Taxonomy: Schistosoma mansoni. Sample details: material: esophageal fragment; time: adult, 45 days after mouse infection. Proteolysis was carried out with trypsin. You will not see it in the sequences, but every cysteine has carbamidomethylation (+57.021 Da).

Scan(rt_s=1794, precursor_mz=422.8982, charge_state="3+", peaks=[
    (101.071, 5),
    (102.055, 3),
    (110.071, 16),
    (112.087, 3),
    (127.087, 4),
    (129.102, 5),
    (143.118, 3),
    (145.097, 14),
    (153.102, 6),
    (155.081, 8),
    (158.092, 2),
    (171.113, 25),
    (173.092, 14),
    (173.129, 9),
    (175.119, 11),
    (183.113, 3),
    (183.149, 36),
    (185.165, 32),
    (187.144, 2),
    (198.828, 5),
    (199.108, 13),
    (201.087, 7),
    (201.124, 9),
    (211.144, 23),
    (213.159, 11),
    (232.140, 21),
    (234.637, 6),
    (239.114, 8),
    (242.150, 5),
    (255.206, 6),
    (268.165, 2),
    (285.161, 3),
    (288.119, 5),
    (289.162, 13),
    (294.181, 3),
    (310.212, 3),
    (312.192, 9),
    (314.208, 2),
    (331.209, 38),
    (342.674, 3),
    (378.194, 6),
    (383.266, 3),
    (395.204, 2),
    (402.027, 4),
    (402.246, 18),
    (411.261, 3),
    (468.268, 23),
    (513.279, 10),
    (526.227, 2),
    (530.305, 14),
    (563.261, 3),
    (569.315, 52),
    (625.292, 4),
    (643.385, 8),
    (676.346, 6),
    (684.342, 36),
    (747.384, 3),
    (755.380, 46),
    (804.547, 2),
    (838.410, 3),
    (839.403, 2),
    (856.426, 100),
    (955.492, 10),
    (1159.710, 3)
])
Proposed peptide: TPLVTADTHVGR, probability 99%
Mods: none
Elemental formula: C54H91N17O18
Calculated monoisotopic mass: 1265.6728 Da
Precursor mass error: -0.0 ppm
Intensity explained: 81%
Bond coverage: 10 of 11
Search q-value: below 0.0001
Source protein: Phosphatidylinositol-4,5-bisphosphate 4-phosphatase (A0A3Q0KD87)
Location: 5-16
Neutral mass: 1265.673 Da
Order not shown by the fragments: T1-P2
What each peak is: 175.119 (y1) | 232.140 (y2) | 331.209 (y3) | 468.268 (y4) | 234.637 (y4++) | 569.315 (y5) | 285.161 (y5++) | 684.342 (y6) | 342.674 (y6++) | 755.380 (y7) | 378.194 (y7++) | 856.426 (y8) | 955.492 (y9) | 199.108 (b2) | 312.192 (b3) | 411.261 (b4) | 158.092 (y1-NH3) | 838.410 (y8-H2O) | 839.403 (y8-NH3) | 294.181 (b3-H2O) | 171.113 (a2) | 383.266 (a4) | 145.097 (int TA-CO) | 155.081 (int TA-H2O) | 173.092 (int TA) | 173.129 (int VT-CO) | 183.113 (int VT-H2O) | 183.149 (int PL-CO) | 185.165 (int LV-CO) | 201.124 (int VT) | 211.144 (int PL) | 213.159 (int LV) | 239.114 (int TH) | 288.119 (int TAD) | 310.212 (int PLV) | 314.208 (int LVT) | 395.204 (int THVG) | 110.071 (imm H) | 112.087 (imm R-NH3)
Likely interfering peptide: EALQIGGR (2+, m/z 422.24): 201.087 (b2) | 289.162 (y3) | 402.246 (y4) | 530.305 (y5) | 643.385 (y6)